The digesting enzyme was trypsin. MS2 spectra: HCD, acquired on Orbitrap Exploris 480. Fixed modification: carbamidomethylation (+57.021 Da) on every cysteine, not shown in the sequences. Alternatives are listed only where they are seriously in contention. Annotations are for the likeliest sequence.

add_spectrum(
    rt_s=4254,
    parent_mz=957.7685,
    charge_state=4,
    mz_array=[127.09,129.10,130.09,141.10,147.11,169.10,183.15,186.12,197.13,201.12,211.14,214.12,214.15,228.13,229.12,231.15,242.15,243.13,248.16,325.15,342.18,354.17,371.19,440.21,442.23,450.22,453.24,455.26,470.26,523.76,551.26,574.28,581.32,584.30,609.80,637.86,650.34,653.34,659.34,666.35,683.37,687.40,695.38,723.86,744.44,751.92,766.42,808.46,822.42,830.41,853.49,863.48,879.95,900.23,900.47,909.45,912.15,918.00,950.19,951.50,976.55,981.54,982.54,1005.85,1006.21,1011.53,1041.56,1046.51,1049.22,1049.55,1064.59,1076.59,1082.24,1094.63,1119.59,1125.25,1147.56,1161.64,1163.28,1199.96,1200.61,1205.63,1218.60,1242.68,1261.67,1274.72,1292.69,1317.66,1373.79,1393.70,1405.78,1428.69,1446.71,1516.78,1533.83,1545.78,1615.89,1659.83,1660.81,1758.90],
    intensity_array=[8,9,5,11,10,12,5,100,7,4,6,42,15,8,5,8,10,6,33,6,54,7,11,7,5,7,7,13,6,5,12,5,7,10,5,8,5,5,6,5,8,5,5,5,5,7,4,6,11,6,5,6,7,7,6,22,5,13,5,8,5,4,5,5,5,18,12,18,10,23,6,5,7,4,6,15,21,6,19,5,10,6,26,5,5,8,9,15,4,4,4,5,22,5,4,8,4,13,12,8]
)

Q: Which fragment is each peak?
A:
147.11 → y1 +K
248.16 → y2 +T
450.22 → y4 +SD
551.26 → y5 +T
822.42 → y8 +GTI
909.45 → y9 +S
1046.51 → y10 +H
523.76 → y10++
1147.56 → y11 +T
574.28 → y11++
1218.60 → y12 +A
609.80 → y12++
1317.66 → y13 +V
659.34 → y13++
1446.71 → y14 +E
723.86 → y14++
1545.78 → y15 +V
1659.83 → y16 +N
830.41 → y16++
1758.90 → y17 +V
879.95 → y17++
1041.56 → y20++ +PLI
912.15 → y26+++
1049.22 → y30+++
214.12 → b2 +NV
342.18 → b3 +Q
455.26 → b4 +I
584.30 → b5 +E
683.37 → b6 +V
853.49 → b8 +LG
981.54 → b9 +Q
129.10 → y1-H2O
130.09 → y1-NH3
1428.69 → y14-H2O
325.15 → b3-NH3
666.35 → b6-NH3
186.12 → a2
183.15 → internal-PI-CO
201.12 → internal-EV-CO
211.14 → internal-PI
214.15 → internal-QI-CO
228.13 → internal-VQ
229.12 → internal-EV
242.15 → internal-QI
243.13 → internal-IE
371.19 → internal-QIE
440.21 → internal-PIND
442.23 → internal-VNVE
470.26 → internal-VQIE
1049.55 → y30+++ 13C

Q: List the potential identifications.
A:
* NVQIEVLGQIGRPINDPLIVNVEVATHSGTITSDTK (near certain, 99%)

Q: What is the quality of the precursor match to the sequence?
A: The deviation from the calculated m/z of 957.7680 is +0.5 ppm.

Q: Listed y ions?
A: y1, y2, y4, y5, y8, y9, y10, y11, y12, y13, y14, y15, y16, y17, y20, y26 and y30.

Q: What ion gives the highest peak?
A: The ion a2 gives the peak at m/z 186.12; it corresponds to the first 2 residues (NV), charge 1+, minus CO.

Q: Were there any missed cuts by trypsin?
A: None were missed.